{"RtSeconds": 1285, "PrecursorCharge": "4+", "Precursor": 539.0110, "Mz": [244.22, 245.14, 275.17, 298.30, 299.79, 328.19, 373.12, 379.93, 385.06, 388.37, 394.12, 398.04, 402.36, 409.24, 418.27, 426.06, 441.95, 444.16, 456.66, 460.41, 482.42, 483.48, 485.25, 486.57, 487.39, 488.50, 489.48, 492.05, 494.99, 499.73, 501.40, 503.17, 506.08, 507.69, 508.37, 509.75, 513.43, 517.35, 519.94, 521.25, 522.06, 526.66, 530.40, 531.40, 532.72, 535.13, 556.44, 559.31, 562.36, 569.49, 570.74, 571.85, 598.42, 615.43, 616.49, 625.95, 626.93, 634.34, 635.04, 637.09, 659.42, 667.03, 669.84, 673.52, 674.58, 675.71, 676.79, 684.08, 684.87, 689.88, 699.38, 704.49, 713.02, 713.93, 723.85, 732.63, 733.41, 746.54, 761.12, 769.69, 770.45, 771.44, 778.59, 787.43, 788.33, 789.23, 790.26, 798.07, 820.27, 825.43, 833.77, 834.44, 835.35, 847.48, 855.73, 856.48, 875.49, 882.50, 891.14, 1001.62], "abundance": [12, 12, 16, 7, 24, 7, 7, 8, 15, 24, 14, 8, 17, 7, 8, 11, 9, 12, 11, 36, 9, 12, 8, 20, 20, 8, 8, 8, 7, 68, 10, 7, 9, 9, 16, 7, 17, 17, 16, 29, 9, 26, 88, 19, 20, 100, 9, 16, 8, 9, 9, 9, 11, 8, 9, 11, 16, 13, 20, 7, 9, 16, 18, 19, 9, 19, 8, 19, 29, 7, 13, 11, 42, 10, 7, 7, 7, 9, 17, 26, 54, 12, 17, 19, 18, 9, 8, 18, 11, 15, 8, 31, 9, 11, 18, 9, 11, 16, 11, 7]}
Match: KDEADGGNVDHGGDGNQVIKK (0.99)
Formula: C87H141N29O35 | Backbone bonds with an ion: 14 of 20 | Stretches of unproven order: K1-D2, G6-N8, D14-G15
Peak annotations: b2 at 244.22, y2 at 275.17, b3 at 373.12, y3 at 388.37, b4 or b9++ at 444.16, y4 at 487.39, y4 M+1 at 488.50, b10++ at 501.40, y10++ at 508.37, b5 at 559.31, y5 at 615.43, b13++ at 626.93, y12++ at 634.34, y13++ at 684.08, b15++ at 713.02, b8 at 787.43, y16++ at 798.07, y17++ at 855.73, y18++ at 891.14, b10 at 1001.62

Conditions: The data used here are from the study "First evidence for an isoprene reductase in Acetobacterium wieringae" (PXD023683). Sample conditions: organism: enrichment culture (Acetobacterium wieringae and Comamonas sp.); material: cells; medium: H2/bicarbonate minimal medium; treatment: no isoprene; time: 10 days. The digesting enzyme was trypsin. Spectra were acquired by HCD fragmentation; the instrument was Orbitrap Fusion Lumos. Fragment masses are of low resolution, good to about 0.5 m/z.